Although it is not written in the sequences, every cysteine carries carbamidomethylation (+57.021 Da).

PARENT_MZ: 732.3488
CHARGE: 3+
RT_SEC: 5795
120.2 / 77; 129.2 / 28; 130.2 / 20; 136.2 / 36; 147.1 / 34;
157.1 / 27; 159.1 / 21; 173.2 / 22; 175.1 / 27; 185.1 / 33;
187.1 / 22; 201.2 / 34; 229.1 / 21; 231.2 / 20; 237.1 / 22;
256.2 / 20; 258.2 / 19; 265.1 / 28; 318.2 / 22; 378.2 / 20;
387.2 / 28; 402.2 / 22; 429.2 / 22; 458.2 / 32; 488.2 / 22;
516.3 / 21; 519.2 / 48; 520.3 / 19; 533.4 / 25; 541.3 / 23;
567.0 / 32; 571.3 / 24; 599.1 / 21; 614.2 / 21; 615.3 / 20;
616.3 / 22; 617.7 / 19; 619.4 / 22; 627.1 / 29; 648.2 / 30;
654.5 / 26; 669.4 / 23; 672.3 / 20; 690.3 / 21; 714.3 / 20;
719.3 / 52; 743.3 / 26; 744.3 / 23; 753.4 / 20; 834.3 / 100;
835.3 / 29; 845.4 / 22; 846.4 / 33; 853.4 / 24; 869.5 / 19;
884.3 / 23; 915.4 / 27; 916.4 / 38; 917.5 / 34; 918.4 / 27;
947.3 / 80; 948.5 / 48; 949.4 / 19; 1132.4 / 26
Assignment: VNGDDLEASFTVIDAEGSVEK
Reliability: 90%
Modified residues: none
Theoretical neutral mass: 2194.0277 Da
Bonds covered: 9 of 20
Taxon: Salmonella phage
Precursor neutral mass: 2194.025 Da
Annotated peaks: imm F 120.2, b3++ 136.2, y1 147.1, y5 519.2, y5 iso1 520.3, b6 614.2, y6 648.2, b13-H2O++ 672.3, y7 719.3, b7 743.3, y8 834.3, y8 iso1 835.3, b9-NH3 884.3, y9 947.3, y9 iso1 948.5

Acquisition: Sample source (organism): Salmonella phage SPN3US. Protein digestion was performed with trypsin. The spectra were recorded on Orbitrap Fusion Lumos. Fragments were measured at unit resolution, so match them within 0.5 m/z.